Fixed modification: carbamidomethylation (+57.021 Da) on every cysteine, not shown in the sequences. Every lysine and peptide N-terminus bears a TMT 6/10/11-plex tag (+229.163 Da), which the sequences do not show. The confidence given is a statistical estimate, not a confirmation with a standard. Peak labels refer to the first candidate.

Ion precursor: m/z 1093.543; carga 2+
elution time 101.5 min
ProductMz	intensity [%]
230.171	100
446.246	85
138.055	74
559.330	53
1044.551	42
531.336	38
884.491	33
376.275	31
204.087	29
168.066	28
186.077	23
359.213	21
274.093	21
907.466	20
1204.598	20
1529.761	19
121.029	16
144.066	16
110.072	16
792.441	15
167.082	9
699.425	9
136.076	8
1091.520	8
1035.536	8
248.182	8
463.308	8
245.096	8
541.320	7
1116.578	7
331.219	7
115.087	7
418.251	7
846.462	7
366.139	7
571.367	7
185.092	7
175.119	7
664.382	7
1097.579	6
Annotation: [(230.17, "tag ion"), (446.25, "b2"), (559.33, "b3"), (1044.55, "parent-H3PO4^2"), (531.34, "a3"), (884.49, "b6"), (376.28, "y1"), (359.21, "b1"), (907.47, "y6"), (1204.60, "y9-H3PO4"), (1529.76, "y12-H3PO4"), (792.44, "y5"), (1091.52, "y8-H3PO4"), (463.31, "y2"), (541.32, "b3-H2O"), (331.22, "a1"), (418.25, "a2"), (664.38, "y4")]
Top hit: ESLPLDLS[Phospho]DDQSNSK
Certainty: 99%
Could also be: none found
Elemental formula: C83[13C]8H151N20[15N]2O37P | Calculated monoisotopic mass: 2185.0557 Da | Explained intensity: 61% | Bonds covered: 9 of 14 | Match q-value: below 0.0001 | Taxon: Mus musculus | Neutral mass: 2185.071 Da | Order taken from the database: P4-D6, L7-D9, S12-N13

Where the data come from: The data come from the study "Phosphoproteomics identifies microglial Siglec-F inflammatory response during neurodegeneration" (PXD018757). In terms of species, the sample is from Mus musculus. Sample details: method: TMT labelled, phosphopeptide enrichment, LC-MS/MS. The protease here was trypsin. MS2 fragmentation method: HCD.